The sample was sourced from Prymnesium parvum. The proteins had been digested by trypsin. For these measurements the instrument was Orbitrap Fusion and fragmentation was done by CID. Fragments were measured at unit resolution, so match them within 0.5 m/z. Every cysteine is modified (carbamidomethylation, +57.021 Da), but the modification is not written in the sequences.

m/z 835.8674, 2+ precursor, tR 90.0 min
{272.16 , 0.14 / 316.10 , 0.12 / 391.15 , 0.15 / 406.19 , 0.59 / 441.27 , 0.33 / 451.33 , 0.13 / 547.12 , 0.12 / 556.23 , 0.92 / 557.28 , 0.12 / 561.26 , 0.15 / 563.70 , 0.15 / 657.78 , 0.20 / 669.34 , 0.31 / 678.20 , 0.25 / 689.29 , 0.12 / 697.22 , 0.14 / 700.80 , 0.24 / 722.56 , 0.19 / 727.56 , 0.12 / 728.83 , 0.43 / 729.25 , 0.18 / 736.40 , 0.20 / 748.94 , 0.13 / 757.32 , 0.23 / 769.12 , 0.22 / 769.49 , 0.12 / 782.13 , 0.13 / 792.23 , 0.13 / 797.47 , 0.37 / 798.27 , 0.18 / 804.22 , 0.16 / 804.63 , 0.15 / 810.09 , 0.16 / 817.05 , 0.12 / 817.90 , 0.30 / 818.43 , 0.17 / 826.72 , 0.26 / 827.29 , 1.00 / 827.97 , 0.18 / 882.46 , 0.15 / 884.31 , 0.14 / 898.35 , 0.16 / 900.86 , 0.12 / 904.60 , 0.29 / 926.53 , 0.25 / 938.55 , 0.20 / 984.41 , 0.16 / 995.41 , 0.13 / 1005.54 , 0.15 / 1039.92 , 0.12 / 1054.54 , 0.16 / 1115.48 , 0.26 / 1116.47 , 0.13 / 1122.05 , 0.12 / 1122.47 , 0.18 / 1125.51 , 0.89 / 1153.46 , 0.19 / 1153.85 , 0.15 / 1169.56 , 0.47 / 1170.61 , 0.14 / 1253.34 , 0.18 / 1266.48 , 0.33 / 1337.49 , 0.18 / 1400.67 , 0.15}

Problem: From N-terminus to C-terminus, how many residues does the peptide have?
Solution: The peptide has 13 residues.

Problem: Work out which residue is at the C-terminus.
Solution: The residue is lysine (K).

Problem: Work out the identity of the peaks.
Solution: y3 +M(+15.99)FK = 441.27, y4 +D = 556.23, y5 +I = 669.34, y6 +Q = 797.47, y7 +E = 926.53, y8 +Q = 1054.54, y9 +D = 1169.56, y11++ +TW = 728.83, b3 +DVT = 316.10, b9 = 1115.48, b8-H2O = 984.41, parent-H2O++ = 827.29, y4 isotope = 557.28, y6 isotope = 798.27, b9 isotope = 1116.47, y9 isotope = 1170.61

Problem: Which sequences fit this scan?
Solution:
1) DVTWDQEQIDM(+15.99)FK [high]